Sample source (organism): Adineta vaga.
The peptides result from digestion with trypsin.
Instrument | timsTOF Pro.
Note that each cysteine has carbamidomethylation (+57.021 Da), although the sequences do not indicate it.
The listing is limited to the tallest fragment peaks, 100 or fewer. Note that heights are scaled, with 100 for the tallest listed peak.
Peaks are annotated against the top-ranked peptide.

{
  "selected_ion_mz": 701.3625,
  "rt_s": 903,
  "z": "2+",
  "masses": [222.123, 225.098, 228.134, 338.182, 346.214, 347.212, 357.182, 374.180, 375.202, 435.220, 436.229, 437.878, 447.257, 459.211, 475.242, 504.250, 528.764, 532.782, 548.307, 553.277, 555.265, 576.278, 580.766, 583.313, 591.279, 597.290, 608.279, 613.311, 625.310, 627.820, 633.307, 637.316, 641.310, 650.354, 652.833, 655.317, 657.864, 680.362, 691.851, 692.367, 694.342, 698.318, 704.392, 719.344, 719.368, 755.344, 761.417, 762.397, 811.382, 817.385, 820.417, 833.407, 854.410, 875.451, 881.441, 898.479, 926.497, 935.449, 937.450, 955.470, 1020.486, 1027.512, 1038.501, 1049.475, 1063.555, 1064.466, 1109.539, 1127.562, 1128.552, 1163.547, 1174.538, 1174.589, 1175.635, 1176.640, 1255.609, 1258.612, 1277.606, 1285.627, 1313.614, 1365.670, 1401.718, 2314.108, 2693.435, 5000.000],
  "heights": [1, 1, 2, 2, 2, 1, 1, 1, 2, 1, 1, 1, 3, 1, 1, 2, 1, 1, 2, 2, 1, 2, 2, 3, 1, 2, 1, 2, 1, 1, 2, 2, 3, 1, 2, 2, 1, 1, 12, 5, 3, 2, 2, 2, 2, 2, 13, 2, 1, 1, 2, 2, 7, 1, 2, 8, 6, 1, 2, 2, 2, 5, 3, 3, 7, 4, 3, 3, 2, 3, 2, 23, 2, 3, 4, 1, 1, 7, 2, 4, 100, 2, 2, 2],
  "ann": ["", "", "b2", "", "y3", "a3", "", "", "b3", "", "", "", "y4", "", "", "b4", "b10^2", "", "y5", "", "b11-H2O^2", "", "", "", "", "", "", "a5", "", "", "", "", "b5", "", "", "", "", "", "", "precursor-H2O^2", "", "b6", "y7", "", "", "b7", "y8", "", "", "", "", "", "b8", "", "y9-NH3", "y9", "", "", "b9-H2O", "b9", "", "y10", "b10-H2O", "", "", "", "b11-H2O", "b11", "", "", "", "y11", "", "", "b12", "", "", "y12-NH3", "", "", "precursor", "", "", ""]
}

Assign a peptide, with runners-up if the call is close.
VQFEHGGVTTAQK
Certainty: near certain

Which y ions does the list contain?
y3, y4, y5, y7, y8, y9, y10 and y11.

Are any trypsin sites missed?
Zero missed sites.

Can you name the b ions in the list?
b2, b3, b4, b5, b6, b7, b8, b9, b10, b11 and b12.